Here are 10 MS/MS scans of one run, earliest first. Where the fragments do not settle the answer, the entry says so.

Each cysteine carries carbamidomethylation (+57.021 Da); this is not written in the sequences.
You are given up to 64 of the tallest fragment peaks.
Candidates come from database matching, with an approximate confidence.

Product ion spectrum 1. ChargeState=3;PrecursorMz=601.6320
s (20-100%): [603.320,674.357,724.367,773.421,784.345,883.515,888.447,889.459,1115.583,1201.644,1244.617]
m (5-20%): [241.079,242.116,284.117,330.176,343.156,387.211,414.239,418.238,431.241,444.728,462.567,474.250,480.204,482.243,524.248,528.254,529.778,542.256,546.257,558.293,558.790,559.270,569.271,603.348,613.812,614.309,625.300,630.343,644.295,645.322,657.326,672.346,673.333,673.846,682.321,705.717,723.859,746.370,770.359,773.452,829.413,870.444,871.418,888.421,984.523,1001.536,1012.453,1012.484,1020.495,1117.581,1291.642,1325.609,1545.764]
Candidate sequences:
1. QEVTTEGGLDVAGQRDK: very high, 99%
PTMs: none
Monoisotopic mass: 1801.8806 Da
Share of listed intensity explained: 59%
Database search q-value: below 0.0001
Protein's organism: Escherichia coli
Measured neutral mass: 1801.874 Da
Order taken from the database: Q1-E2, G13-Q14, R15-K17
Peak assignments: 418.238 y3; 603.320 y5; 674.357 y6; 773.421 y7; 387.211 y7^2+; 888.447 y8; 444.728 y8^2+; 1001.536 y9; 529.778 y10^2+; 1115.583 y11; 558.293 y11^2+; 1244.617 y12; 673.333 y13^2+; 723.859 y14^2+; 1545.764 y15; 559.270 b5; 657.326 y6-17; 870.444 y8-18; 871.418 y8-17; 984.523 y9-17; 613.812 y12-18^2+; 614.309 y12-17^2+; 829.413 y16-17^2+; 241.079 b2-17; 784.345 b8-18; 1012.453 b10-18; 558.790 y11^2+ isotope; 724.367 y14^2+ isotope

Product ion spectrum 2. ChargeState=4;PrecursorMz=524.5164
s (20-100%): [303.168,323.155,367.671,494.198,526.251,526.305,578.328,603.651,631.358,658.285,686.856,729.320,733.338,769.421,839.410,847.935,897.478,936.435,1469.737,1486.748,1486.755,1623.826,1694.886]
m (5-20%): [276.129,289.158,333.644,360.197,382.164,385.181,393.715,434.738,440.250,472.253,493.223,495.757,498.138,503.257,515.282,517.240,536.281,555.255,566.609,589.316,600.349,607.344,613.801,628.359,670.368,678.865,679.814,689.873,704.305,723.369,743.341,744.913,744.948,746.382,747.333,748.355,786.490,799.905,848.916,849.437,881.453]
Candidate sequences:
1. ATDIAHNCGLQQVNRLER: high, 90%
PTMs: only the fixed ones
Monoisotopic mass: 2094.0389 Da
Share of listed intensity explained: 23%
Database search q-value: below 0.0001
Protein's organism: Escherichia coli
Measured neutral mass: 2094.036 Da
Order taken from the database: A1-I4, C8-G9, L10-R18
Peak assignments: 578.328 y9^2+; 686.856 y11^2+; 1486.755 y12; 1623.826 y13; 847.935 y14^2+; 670.368 y5-17; 769.421 y6-17; 897.478 y7-17; 1469.737 y12-17; 839.410 y14-17^2+

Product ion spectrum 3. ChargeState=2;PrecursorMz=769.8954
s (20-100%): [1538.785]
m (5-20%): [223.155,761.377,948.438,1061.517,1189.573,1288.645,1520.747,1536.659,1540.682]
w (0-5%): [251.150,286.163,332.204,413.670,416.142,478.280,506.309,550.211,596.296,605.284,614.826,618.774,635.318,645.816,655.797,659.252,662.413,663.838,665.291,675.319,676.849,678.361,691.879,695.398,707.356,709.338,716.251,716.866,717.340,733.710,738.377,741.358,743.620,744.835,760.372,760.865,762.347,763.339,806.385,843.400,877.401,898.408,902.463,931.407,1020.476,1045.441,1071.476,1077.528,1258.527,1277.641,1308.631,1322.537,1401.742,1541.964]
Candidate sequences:
1. HIVGAIANEGDISSR: very high, 99%
PTMs: none
Monoisotopic mass: 1537.7849 Da
Share of listed intensity explained: 66%
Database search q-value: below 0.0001
Protein's organism: Escherichia coli
Measured neutral mass: 1537.776 Da
Order taken from the database: G4-A5, N8-D11, I12-S13, S14-R15
Peak assignments: 877.401 y8; 948.438 y9; 1061.517 y10; 1189.573 y12; 1288.645 y13; 1401.742 y14; 251.150 b2; 478.280 b5; 1077.528 b11; 1277.641 b13; 931.407 y9-17; 332.204 b3-18; 223.155 a2; 761.377 precursor-17^2+; 1538.785 precursor; 416.142 int. NEGD

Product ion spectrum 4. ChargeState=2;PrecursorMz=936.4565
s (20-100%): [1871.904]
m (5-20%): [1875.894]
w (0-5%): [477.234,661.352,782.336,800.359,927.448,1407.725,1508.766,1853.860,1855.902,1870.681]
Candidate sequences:
1. TFDTPTHPNSLALSADGK: high, 90%
PTMs: none
Monoisotopic mass: 1870.9061 Da
Share of listed intensity explained: 8%
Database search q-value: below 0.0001
Protein's organism: Escherichia coli
Measured neutral mass: 1870.898 Da
Order taken from the database: T1-D3, P5-H7, P8-L11, A12-L13, S14-K18
Peak assignments: 477.234 y5; 661.352 y7; 1407.725 y14; 1508.766 y15; 800.359 b7

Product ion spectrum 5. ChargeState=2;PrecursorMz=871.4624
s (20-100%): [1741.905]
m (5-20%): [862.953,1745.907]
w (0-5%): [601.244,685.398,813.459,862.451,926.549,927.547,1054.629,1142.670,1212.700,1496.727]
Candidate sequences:
1. EAEEAASKIGAGPWVVK: high, 90%
PTMs: none
Monoisotopic mass: 1740.9046 Da
Share of listed intensity explained: 94%
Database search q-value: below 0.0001
Protein's organism: Escherichia coli
Measured neutral mass: 1740.910 Da
Order taken from the database: E1-A5, G10-A11, G12-V15, V16-K17
Peak assignments: 685.398 y6; 813.459 y8; 926.549 y9; 1054.629 y10; 1212.700 y12; 601.244 b6; 1496.727 b15; 862.451 precursor-18^2+; 862.953 precursor-17^2+; 1741.905 precursor

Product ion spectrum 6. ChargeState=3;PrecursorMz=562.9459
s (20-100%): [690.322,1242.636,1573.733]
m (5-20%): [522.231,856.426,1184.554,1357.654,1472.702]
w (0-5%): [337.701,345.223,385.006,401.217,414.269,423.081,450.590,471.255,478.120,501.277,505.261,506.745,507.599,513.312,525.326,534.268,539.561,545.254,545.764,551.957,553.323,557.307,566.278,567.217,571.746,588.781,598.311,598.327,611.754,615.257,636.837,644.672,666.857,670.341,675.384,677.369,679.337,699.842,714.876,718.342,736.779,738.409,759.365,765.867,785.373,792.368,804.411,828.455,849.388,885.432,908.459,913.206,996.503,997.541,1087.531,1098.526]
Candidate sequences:
1. LTDDPRWLPAMSER: high, 90%
PTMs: none
Monoisotopic mass: 1685.8195 Da
Share of listed intensity explained: 56%
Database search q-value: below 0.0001
Protein's organism: Escherichia coli
Measured neutral mass: 1685.816 Da
Order taken from the database: P5-L8, P9-A10, M11-R14
Peak assignments: 522.231 y4; 690.322 y6; 1242.636 y10; 1357.654 y11; 679.337 y11^2+; 1472.702 y12; 1573.733 y13; 553.323 int. PRWL

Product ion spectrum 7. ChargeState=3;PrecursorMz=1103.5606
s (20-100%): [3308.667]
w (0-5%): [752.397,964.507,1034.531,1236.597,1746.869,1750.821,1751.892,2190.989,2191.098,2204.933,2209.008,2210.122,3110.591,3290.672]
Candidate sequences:
1. AEEIVASNPEKYLLLQQFSNPANPEIHEK: low, 60%
2. something unlisted: low, 40%
Measured neutral mass: 3307.660 Da
Peak assignments: 752.397 y6; 1034.531 y9; 1751.892 y15; 3308.667 precursor

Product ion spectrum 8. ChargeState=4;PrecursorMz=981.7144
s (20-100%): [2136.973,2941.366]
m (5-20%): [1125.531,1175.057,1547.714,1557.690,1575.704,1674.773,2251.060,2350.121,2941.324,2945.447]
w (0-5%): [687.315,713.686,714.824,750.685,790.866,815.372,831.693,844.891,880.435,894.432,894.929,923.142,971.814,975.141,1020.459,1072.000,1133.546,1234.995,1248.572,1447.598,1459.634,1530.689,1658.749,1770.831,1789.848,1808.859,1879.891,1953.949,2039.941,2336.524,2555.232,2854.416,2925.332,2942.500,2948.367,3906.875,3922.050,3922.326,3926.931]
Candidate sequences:
1. VNLIGEHTDYNDGFVLPCAIDYQTVISCAPRDDR: high, 90%
PTMs: only the fixed ones
Monoisotopic mass: 3922.8254 Da
Share of listed intensity explained: 61%
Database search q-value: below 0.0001
Protein's organism: Escherichia coli
Measured neutral mass: 3922.828 Da
Order taken from the database: V1-T8, D9-G13, I20-D21, Y22-I26, S27-R34
Peak assignments: 790.866 y13^2+; 1808.859 y15; 1879.891 y16; 2039.941 y17; 1020.459 y17^2+; 2136.973 y18; 1125.531 y19^2+; 750.685 y19^3+; 1175.057 y20^2+; 1530.689 y26^2+; 714.824 b13^2+; 1575.704 b14; 1674.773 b15; 894.432 b16^2+; 2948.367 b26; 1557.690 b14-18; 1770.831 b16-17; 1547.714 a14; 894.929 b16^2+ isotope

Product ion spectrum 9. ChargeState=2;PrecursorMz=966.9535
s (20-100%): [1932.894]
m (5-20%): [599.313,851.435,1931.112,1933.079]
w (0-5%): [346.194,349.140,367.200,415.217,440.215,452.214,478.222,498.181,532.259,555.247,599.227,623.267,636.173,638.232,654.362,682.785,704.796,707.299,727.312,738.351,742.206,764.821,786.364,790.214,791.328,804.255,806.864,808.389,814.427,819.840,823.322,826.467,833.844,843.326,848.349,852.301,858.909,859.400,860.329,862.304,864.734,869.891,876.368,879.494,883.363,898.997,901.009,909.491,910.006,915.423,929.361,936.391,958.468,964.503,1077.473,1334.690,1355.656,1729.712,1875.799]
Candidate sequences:
1. TPFMTEDFLLDTEFAR: high, 90%
PTMs: none
Monoisotopic mass: 1931.8975 Da
Share of listed intensity explained: 8%
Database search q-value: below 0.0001
Protein's organism: Escherichia coli
Measured neutral mass: 1931.892 Da
Order taken from the database: T1-T5, D7-F8, D11-R16
Peak assignments: 738.351 y6; 851.435 y7; 964.503 y8; 1355.656 y11; 707.299 b6; 858.909 y14-18^2+; 859.400 y14-17^2+

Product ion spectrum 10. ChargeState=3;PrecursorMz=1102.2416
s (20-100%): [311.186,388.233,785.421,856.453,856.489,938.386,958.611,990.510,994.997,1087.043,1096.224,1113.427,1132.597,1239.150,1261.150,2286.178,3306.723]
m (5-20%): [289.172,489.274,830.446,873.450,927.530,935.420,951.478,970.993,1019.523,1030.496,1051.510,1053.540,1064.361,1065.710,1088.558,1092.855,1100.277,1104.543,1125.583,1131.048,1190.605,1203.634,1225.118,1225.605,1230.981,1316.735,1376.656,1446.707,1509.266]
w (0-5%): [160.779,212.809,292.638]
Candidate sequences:
1. DLIKIENTFLSEDQVDQLALYAPQATVNR: high, 90%
PTMs: none
Monoisotopic mass: 3303.6987 Da
Share of listed intensity explained: 44%
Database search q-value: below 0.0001
Protein's organism: Escherichia coli
Measured neutral mass: 3303.703 Da
Order taken from the database: D1-T8, F9-E12, D13-V15, D16-Q17, P23-A25, V27-R29
Peak assignments: 388.233 y3; 489.274 y4; 785.421 y7; 856.453 y8; 1019.523 y9; 1132.597 y10; 1203.634 y11; 1316.735 y12; 951.478 y17^2+; 927.530 b8; 873.450 b15^2+; 994.997 b17^2+; 1051.510 b18^2+; 1087.043 b19^2+; 2286.178 b20; 1225.118 b21^2+; 1096.224 precursor-18^3+

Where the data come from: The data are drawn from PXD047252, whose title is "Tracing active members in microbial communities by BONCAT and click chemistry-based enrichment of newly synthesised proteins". Species in the dataset: Saccharomyces cerevisiae and Escherichia coli str. K-12 substr. W3110. The study develops a workflow to enrich newly synthesised proteins labelled by BONCAT (azidohomoalanine) using click chemistry and streptavidin affinity capture for metaproteomics. It was tested on a mixture of AHA-labelled E. coli shifted from glucose to lactose and unlabelled yeast. It was then applied to a laboratory biogas reactor community shifted from glucose to ethanol. enzyme=trypsin. Run on Bruker Daltonics timsTOF series.